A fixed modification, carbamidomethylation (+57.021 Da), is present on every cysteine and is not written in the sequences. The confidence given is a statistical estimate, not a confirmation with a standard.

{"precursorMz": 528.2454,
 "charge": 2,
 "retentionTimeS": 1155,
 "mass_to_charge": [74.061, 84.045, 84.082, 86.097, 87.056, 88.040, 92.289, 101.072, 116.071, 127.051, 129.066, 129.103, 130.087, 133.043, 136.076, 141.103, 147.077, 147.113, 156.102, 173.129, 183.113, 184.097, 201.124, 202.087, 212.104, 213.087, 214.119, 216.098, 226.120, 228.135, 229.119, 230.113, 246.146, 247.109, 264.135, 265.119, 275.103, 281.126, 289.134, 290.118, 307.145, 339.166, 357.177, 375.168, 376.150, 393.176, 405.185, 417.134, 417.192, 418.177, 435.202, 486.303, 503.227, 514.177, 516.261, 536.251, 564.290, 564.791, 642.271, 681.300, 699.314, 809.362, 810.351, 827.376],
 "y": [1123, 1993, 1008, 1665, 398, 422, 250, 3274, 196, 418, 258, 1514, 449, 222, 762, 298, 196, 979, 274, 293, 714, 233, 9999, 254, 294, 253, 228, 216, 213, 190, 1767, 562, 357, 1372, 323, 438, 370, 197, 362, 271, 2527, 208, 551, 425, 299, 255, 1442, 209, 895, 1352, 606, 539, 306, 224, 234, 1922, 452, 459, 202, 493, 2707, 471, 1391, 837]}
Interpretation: DLQYTQCK (99%)
Modified residues: only the fixed ones | Formula: C44H70N12O16S | Theoretical neutral mass: 1054.4753 Da | Explained intensity: 83% | Cleavages seen: 6 of 7 | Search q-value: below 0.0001 | Source protein: Protein kinase domain-containing protein (FUG_LOCUS122030, A0A2H3HJG0) | Position in protein: 32-39 | Protein's organism: Gibberella zeae | Order not shown by the fragments: D1-L2
Peak annotations:
  147.113 y1
  307.145 y2
  435.202 y3
  536.251 y4
  699.314 y5
  827.376 y6
  229.119 b2
  357.177 b3
  129.103 y1-H2O
  130.087 y1-NH3
  289.134 y2-H2O
  290.118 y2-NH3
  417.192 y3-H2O
  418.177 y3-NH3
  681.300 y5-H2O
  809.362 y6-H2O
  810.351 y6-NH3
  405.185 y6-H2O²⁺
  339.166 b3-H2O
  88.040 a1
  201.124 a2
  212.104 internal-TQ-H2O
  230.113 internal-TQ
  247.109 internal-YT-H2O
  265.119 internal-YT
  375.168 internal-QYT-H2O
  393.176 internal-QYT
  74.061 immonium T
  84.045 immonium Q-NH3
  84.082 immonium K-NH3
  86.097 immonium L/I
  101.072 immonium Q
  133.043 immonium C(cam)
  136.076 immonium Y

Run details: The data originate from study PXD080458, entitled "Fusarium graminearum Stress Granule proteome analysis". This sample is of Fusarium graminearum origin. Conditions of this sample: extract: stress granule-enriched fraction. Proteins were subjected to digestion with trypsin. Acquired on Q Exactive.